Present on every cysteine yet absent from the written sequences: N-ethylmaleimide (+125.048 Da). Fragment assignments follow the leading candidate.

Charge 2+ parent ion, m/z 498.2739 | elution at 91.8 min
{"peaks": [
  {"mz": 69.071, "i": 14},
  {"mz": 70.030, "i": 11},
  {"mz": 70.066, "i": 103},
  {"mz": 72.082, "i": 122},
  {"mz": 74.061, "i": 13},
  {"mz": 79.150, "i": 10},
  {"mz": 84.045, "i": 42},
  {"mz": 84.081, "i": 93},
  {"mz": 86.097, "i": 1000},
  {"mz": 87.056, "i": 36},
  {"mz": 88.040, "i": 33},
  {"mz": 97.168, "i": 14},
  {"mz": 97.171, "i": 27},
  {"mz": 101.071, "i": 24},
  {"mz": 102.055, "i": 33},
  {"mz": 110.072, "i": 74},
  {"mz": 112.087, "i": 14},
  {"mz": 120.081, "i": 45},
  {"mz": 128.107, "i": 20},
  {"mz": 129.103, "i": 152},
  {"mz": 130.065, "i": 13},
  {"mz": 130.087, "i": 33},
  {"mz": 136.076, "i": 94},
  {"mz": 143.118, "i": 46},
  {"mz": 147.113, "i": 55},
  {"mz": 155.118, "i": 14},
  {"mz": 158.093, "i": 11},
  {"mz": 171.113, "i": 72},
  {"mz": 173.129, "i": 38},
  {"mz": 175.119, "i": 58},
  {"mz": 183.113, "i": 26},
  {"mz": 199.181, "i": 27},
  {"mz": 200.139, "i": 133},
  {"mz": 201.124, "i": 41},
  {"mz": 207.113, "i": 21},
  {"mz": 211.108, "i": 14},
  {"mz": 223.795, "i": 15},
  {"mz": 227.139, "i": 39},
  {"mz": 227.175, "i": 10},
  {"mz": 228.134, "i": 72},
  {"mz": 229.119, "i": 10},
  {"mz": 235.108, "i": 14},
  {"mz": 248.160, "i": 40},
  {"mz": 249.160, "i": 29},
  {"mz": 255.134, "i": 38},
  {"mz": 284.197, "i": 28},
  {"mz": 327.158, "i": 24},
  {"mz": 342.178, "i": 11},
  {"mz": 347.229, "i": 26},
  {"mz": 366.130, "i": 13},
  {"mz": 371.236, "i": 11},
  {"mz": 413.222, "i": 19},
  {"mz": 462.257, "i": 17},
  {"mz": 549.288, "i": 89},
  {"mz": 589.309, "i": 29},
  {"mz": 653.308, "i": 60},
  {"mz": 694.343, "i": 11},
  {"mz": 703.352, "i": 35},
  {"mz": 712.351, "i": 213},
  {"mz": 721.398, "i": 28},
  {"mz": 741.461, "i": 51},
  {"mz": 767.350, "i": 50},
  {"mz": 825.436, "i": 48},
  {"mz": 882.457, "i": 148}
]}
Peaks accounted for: 86.097 Imm-L/I; 712.351 y6; 129.103 y1-18; 882.457 y8; 72.082 Imm-V; 136.076 Imm-Y; 84.081 Imm-K-17; 549.288 y5; 171.113 b2; 147.113 y1; 825.436 y7; 143.118 a2; 201.124 int VT; 248.160 y2; 173.129 int VT-28; 130.087 y1-17; 88.040 Imm-D; 284.197 b3; 183.113 int VT-18; 347.229 y3; 413.222 y7^2; 462.257 y4; 366.130 int YSD; 74.061 Imm-T; 694.343 y6-18
ID: LGIYSDVTK (0.99)
PTMs: none
Formula: C45H74N10O15
Calculated mass: 994.5335 Da
Error: -0.3 ppm
Matched intensity: 66%
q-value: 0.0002
Taxon: Drosophila melanogaster
Residues whose order the peaks leave open: none

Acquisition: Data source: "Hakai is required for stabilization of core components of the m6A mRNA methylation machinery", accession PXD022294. The origin of the sample is Drosophila melanogaster. Sample details: strain: S2R+; material: cells; genotype: control knockdown (lacZ dsRNA). Peptides were generated by digestion with trypsin. Fragmentation: HCD; instrument: Q Exactive Plus.